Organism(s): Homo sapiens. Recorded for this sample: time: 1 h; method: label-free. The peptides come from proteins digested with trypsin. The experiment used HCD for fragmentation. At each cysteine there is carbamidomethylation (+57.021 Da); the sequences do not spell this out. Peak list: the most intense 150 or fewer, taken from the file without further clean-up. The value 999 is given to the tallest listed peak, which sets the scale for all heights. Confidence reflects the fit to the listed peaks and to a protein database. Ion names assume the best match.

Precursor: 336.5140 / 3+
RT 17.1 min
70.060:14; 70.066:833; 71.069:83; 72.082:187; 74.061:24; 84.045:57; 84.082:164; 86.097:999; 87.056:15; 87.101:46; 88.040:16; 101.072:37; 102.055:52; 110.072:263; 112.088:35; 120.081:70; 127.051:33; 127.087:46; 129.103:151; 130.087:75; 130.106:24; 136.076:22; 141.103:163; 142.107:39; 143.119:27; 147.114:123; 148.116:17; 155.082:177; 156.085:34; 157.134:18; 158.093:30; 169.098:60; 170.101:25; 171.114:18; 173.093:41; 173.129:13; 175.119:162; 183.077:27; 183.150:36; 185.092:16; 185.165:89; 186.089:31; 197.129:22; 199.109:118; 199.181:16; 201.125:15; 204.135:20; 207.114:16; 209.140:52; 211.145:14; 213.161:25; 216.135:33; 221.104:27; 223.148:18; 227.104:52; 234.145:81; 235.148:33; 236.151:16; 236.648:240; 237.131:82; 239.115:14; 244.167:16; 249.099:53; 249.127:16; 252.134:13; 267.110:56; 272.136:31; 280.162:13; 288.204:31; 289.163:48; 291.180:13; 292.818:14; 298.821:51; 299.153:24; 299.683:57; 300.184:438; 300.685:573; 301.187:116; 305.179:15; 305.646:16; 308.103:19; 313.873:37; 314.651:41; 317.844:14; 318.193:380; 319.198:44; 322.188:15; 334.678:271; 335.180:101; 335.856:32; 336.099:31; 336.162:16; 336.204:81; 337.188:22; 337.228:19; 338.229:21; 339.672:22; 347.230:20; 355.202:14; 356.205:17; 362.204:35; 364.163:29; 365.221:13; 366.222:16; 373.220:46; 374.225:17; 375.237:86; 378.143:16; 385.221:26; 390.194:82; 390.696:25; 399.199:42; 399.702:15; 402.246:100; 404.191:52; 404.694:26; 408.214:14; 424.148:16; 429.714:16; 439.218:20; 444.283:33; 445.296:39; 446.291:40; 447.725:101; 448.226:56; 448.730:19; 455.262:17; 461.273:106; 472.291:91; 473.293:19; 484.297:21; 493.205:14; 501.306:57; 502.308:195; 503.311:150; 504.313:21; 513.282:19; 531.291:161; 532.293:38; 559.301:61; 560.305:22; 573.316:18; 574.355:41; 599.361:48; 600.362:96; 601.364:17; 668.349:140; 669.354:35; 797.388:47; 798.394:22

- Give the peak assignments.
  175.12  y1
289.16  y2
402.25  y3
531.29  y4
668.35  y5
334.68  y5^2
797.39  y6
399.20  y6^2
447.73  y7^2
298.82  y7^3
211.15  b2
158.09  y1-NH3
272.14  y2-NH3
385.22  y3-NH3
513.28  y4-H2O
390.19  y6-H2O^2
183.15  a2
364.16  PEH internal
493.21  PEHE internal
70.07  immonium P
84.05  immonium E-H2O
86.10  immonium L/I
87.06  immonium N
102.06  immonium E
110.07  immonium H
112.09  immonium R-NH3
71.07  immonium P iso1
87.10  immonium L/I iso1
299.15  y7^3 iso1
335.18  y5^2 iso1
390.70  y6-H2O^2 iso1
399.70  y6^2 iso1
448.23  y7^2 iso1
448.73  y7^2 iso2
532.29  y4 iso1
669.35  y5 iso1
798.39  y6 iso1

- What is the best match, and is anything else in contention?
  LPEHEINR
Chance of being right: 0.99
Lower-ranked matches: none in contention